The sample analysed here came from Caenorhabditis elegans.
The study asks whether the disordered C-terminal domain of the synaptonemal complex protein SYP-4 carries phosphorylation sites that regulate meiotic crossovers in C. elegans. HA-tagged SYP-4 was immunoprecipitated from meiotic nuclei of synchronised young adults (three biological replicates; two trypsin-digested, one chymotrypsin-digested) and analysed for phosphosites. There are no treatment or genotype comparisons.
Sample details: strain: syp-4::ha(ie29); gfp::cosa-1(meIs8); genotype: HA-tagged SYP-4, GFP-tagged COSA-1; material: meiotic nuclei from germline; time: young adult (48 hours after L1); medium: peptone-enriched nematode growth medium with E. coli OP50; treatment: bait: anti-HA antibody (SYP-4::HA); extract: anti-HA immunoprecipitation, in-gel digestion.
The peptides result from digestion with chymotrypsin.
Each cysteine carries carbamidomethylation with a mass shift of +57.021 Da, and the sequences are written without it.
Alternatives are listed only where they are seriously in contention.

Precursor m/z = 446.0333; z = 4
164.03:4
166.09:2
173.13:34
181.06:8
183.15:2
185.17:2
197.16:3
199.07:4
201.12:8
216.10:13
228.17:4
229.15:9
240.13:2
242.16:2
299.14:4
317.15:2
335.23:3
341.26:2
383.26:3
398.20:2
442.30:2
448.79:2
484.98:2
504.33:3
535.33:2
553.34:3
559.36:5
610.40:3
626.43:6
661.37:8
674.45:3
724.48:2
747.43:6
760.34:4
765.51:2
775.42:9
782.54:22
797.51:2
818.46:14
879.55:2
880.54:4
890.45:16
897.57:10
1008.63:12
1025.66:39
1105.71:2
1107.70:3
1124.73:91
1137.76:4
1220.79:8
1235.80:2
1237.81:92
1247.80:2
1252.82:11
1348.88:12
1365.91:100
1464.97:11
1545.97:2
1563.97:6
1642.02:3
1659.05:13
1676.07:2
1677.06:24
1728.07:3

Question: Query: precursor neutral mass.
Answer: 1780.104 Da, the result of (m/z minus 1.00728) times 4.

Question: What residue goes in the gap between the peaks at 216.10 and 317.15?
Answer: gap=101.05; residue=threonine (T); residue mass=101.05

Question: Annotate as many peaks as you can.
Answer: 229.15 (y2 +PL); 626.43 (y5 +LKR); 782.54 (y6 +R); 897.57 (y7 +D); 1025.66 (y8 +K); 1124.73 (y9 +V); 1237.81 (y10 +I); 1365.91 (y11 +K); 1464.97 (y12 +V); 216.10 (b2 +SQ); 317.15 (b3 +T); 765.51 (y6-17); 383.26 (y6-17^2); 879.55 (y7-18); 880.54 (y7-17); 1008.63 (y8-17); 504.33 (y8-18^2); 1107.70 (y9-17); 1220.79 (y10-17); 610.40 (y10-18^2); 1348.88 (y11-17); 674.45 (y11-18^2); 724.48 (y12-17^2); 1676.07 (y14-18); 1677.06 (y14-17); 199.07 (b2-17); 299.14 (b3-18); 398.20 (b4-18); 173.13 (int TV-28); 201.12 (int TV); 228.17 (int VK); 341.26 (int VKI); 442.30 (int TVKI)

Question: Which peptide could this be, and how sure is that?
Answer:
#1 SQTVKIVKDRLKRPL | 99%